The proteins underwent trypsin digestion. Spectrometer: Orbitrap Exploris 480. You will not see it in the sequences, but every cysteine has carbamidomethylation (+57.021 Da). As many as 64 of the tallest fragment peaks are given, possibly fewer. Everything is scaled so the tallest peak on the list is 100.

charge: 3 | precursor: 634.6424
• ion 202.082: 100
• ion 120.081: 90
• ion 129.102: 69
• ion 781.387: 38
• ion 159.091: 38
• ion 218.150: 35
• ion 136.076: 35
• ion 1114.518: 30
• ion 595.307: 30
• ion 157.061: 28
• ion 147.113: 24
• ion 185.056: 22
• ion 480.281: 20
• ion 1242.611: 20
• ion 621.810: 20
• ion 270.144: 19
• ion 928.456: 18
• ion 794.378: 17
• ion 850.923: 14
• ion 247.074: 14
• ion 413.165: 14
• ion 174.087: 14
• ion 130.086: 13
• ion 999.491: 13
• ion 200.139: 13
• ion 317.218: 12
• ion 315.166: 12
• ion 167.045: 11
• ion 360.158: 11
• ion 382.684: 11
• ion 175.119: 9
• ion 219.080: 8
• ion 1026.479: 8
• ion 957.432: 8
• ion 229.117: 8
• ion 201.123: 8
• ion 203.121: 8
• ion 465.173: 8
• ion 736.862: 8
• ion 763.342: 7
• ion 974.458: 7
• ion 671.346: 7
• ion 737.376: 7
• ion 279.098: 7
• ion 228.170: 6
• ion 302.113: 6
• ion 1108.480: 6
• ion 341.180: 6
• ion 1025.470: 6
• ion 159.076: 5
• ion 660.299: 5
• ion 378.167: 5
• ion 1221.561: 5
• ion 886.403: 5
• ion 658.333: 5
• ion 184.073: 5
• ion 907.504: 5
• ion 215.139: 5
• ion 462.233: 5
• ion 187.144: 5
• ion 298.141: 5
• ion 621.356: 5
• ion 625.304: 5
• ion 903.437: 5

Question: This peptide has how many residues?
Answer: Peptide length = 16 residues.

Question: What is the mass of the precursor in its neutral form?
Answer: The expression (m/z − 1.00728) × 3 evaluates to 1900.905 Da.

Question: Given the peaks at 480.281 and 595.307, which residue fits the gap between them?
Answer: The step is 115.026; aspartate (D) has residue mass 115.027 and matches it.

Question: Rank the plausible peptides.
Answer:
1. SNLDMVKDAFWDYVAK (high, 99%)

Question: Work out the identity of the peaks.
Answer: 120.08 F immonium, 129.10 y(1)-H2O, 130.09 y(1)-NH3, 136.08 Y immonium, 147.11 y(1), 159.09 W immonium, 174.09 a(2), 184.07 b(2)-H2O, 185.06 b(2)-NH3, 200.14 y(2)-H2O, 201.12 y(2)-NH3, 202.08 b(2), 218.15 y(2), 219.08 int. DM-CO, 228.17 int. VK, 229.12 int. LD, 247.07 int. DM, 279.10 int. DY, 298.14 b(3)-NH3, 302.11 int. WD, 315.17 b(3), 317.22 y(3), 360.16 int. LDM, 378.17 int. DYV, 382.68 y(6)-NH3++, 413.17 b(4)-NH3, 462.23 int. KDAF, 465.17 int. WDY, 480.28 y(4), 595.31 y(5), 621.81 y(10)++, 660.30 b(6), 671.35 y(11)++, 736.86 y(12)++, 781.39 y(6), 794.38 y(13)++, 850.92 y(14)++, 886.40 b(8)-NH3, 928.46 y(7), 957.43 b(9)-NH3, 974.46 b(9), 999.49 y(8), 1114.52 y(9), 1242.61 y(10)